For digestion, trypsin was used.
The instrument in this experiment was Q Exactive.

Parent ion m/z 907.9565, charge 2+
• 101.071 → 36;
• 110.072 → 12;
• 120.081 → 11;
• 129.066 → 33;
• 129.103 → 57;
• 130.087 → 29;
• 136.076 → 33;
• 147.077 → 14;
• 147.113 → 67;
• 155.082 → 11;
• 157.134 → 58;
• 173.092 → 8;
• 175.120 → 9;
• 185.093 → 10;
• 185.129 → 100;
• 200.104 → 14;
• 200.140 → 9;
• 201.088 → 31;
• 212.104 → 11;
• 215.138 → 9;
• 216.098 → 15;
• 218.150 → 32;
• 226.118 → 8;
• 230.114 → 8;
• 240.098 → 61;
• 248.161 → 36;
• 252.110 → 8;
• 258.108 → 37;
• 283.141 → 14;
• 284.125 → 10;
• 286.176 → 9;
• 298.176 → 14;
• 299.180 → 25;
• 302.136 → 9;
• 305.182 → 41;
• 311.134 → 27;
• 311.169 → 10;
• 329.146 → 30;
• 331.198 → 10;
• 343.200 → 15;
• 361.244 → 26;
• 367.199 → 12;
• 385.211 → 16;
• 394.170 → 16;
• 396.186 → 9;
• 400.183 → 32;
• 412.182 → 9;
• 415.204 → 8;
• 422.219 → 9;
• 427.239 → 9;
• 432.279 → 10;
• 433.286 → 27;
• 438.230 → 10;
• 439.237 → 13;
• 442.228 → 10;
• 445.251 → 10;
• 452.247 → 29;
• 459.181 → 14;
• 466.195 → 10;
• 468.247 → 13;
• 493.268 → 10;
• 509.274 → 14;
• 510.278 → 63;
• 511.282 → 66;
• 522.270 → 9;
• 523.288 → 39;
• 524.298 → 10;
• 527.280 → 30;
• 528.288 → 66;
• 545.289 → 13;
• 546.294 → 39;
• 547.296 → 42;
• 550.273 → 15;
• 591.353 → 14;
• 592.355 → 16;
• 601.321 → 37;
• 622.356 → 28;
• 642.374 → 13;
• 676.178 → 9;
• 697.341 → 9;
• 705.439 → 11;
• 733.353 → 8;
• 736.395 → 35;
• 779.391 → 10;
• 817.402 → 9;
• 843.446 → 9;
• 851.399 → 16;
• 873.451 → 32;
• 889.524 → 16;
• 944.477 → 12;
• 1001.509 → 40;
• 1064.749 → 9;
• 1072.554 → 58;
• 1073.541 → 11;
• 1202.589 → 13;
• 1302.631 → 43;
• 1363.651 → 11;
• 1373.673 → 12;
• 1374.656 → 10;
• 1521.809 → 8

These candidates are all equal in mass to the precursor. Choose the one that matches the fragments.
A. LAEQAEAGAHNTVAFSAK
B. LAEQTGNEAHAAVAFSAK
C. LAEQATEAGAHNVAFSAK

C: LAEQATEAGAHNVAFSAK.

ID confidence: confident, 99%
Labelled peaks:
101.071  Imm-Q
110.072  Imm-H
120.081  Imm-F
129.103  y1-H2O
130.087  y1-NH3
147.113  y1
157.134  a2
185.129  b2
200.104  AGA internal
200.140  y2-H2O
218.150  y2
240.098  EAG-H2O internal
258.108  EAG internal
286.176  a3
305.182  y3
311.134  AEQ-H2O internal
329.146  AEQ internal
400.183  AEQA internal
442.228  b4
452.247  y4
523.288  y5
622.356  y6
736.395  y7
851.399  y17++
873.451  y8
944.477  y9
1001.509  y10
1072.554  y11
1302.631  y13
1363.651  b14
1373.673  y14